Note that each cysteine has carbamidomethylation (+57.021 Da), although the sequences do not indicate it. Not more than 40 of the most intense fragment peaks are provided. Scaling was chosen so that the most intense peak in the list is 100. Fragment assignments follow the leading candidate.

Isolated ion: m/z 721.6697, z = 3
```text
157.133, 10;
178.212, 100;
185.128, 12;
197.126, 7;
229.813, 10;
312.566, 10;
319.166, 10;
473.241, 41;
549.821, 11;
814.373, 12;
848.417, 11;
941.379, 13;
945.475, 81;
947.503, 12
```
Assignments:
y7	848.417
y8	945.475
y8^2	473.241
b2	185.128
y15-H2O^2	814.373
a2	157.133
Call: IAFDAESDPSNAPGSGTEK[GG]R
Posterior probability: 60%
Observed mass: 2161.987 Da

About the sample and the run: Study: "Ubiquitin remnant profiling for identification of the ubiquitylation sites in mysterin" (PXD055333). Organism of origin: Homo sapiens. Recorded for this sample: strain: HEK293T; material: cells; genotype: mysterin RING finger mutant (H4014N) overexpression; extract: K-ε-GG ubiquitin remnant peptide enrichment. Protein cleavage by trypsin. MS/MS on Orbitrap Fusion Lumos, fragmentation by HCD.